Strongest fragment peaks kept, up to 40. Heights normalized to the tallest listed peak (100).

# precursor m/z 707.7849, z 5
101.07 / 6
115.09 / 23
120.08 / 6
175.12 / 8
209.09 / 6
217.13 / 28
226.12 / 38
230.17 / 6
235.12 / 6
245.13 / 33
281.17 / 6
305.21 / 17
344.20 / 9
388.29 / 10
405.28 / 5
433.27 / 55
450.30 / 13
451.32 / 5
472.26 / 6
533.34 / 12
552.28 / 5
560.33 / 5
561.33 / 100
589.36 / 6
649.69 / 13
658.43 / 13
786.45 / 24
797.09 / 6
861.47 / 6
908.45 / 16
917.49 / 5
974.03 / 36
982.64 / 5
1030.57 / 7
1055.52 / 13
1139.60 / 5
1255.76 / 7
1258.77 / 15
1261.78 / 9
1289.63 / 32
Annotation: 175.12 (y(1)+) | 552.28 (y(4)+) | 908.45 (y(8)+) | 1055.52 (y(9)+) | 1289.63 (y(11)+) | 861.47 (y(12)++) | 974.03 (y(14)++) | 649.69 (y(14)+++) | 1139.60 (y(17)++) | 433.27 (b(1)+) | 561.33 (b(2)+) | 786.45 (b(4)+) | 1030.57 (b(6)+) | 405.28 (a(1)+) | 533.34 (a(2)+) | 217.13 (int. PF-CO) | 226.12 (int. QP) | 235.12 (int. PH) | 245.13 (int. PF) | 344.20 (int. PFV) | 472.26 (int. QPFV) | 658.43 (int. PQK(+304.21)) | 101.07 (Imm-Q) | 120.08 (Imm-F) | 305.21 (tag ion)
Proposed peptide: (+304.21)-QQPQPFVQSMLPQK(+304.21)PHFGAVEETFR [very strong, 99%]
Chemical formula: C149[13C]14H250N38[15N]4O43S
Calculated monoisotopic mass: 3533.8739 Da
Precursor error: +4.0 ppm
Cleavages seen: 12 of 24
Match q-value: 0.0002
Protein: Hydroxysteroid dehydrogenase-like protein 2 (Hsdl2, Q2TPA8)
Position in protein: 363-387
Species: Mus musculus
Measured neutral mass: 3533.888 Da
Residues whose order the peaks leave open: P3-Q4, P5-F6, V7-Q8, S9-L11, P12-Q13, P15-H16, G18-E21, E22-F24

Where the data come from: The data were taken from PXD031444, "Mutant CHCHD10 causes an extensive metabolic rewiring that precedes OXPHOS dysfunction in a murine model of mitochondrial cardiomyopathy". Species of origin: Mus musculus. Sample conditions: material: heart. Digestion: trypsin. Acquired on Orbitrap Fusion Lumos with HCD.